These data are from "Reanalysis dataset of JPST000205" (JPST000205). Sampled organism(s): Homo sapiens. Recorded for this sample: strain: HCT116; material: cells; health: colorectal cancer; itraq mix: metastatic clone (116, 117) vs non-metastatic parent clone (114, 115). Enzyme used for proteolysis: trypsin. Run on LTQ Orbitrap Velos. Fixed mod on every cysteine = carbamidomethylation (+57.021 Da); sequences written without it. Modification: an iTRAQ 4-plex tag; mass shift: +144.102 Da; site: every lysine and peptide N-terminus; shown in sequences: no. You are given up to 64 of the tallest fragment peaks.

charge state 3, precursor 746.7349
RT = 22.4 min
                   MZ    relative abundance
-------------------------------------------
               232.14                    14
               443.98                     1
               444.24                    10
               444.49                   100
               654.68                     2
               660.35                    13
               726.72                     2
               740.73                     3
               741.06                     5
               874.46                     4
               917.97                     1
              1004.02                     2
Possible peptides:
- DKRPEGYNLKEEDGR, low
Measured neutral mass: 2237.183 Da
Marked peaks:
ion	m/z
y2	232.14
y14(3+)	660.35
b13(2+)	1004.02
precursor-18(3+)	740.73
precursor-17(3+)	741.06